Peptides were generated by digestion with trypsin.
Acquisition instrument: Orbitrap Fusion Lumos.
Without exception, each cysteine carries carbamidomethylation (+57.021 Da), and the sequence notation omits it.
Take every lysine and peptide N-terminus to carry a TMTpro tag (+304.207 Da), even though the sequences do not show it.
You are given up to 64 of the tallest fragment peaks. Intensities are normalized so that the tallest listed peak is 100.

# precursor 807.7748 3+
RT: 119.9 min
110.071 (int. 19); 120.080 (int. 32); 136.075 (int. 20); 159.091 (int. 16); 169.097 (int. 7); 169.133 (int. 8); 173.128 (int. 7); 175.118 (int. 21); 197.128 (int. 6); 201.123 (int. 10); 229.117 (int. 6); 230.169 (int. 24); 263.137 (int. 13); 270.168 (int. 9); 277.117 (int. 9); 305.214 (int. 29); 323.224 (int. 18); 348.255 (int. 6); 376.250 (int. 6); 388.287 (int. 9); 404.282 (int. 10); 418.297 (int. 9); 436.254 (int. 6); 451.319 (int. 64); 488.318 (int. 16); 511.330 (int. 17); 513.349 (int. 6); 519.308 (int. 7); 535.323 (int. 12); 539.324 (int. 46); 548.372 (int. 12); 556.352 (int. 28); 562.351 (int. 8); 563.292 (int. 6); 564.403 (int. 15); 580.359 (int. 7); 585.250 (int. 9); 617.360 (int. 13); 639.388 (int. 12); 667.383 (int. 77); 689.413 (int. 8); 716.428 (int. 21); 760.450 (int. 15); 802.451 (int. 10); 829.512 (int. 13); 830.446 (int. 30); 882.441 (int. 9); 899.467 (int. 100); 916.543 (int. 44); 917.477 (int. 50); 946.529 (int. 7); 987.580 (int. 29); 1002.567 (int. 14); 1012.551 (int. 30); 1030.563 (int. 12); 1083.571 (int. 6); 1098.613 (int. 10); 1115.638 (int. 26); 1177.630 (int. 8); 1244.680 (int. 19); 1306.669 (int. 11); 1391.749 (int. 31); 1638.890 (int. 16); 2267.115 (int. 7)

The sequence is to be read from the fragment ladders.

Charge 3+ and m/z 807.7748 put the neutral mass of the precursor at 2420.303 Da.

y ladder as read from the C-terminus, with water plus a proton (19.018) as the base:
y1 175.118: +156.100 = R
y ion 488.318: +313.200 = a gap that this step does not resolve
y ion 617.360: +129.042 = E
y ion 716.428: +99.068 = V
y ion 829.512: +113.084 = L/I
y ion 916.543: +87.031 = S
y ion 987.580: +71.037 = A
y ion 1115.638: +128.058 = Q
y ion 1244.680: +129.042 = E
y ion 1391.749: +147.069 = F
From the final y ion to the full peptide (MH+): 1029.56 = a gap that this step does not resolve

b-ion series, N-terminus onward, starting at 1.007 (a proton):
b2 539.324: +538.317 = a gap that fits A + Y, or F + S, or H + P, after taking off the terminal +304.21 (order open)
b3 667.383: +128.059 = Q
b4 830.446: +163.063 = Y
b5 917.477: +87.031 = S
b6 1030.563: +113.086 = L/I
b7 1177.630: +147.067 = F
b8 1306.669: +129.039 = E

Reading, N- to C-terminus: [gap 538.317]QYSLFEQASLVE[gap 313.200]R (unresolved stretches are given as masses). L = Leu or Ile.

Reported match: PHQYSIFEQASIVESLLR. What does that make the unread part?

538.317: [+304.2071]-PH, 538.319 by calculation
313.200: SLL, 313.200 by calculation
Peptide mass: 2420.302 Da (calculated).

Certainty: 99%
Peak assignments: {"899.47": "b5-H2O", "667.38": "b3", "917.48": "b5", "539.32": "b2", "916.54": "y8", "120.08": "Imm-F", "1391.75": "y12", "830.45": "b4", "1012.55": "b6-H2O", "987.58": "y9", "305.21": "whole tag", "1115.64": "y10", "175.12": "y1", "716.43": "y6", "136.08": "Imm-Y", "1244.68": "y11", "110.07": "Imm-H", "511.33": "a2", "488.32": "y4", "1002.57": "a6", "617.36": "y5", "829.51": "y7", "639.39": "a3", "1030.56": "b6", "1306.67": "b8", "802.45": "a4", "201.12": "SI internal", "1098.61": "y10-NH3", "270.17": "b2²⁺", "277.12": "FE internal", "1177.63": "b7", "173.13": "SI-CO internal", "229.12": "VE internal"}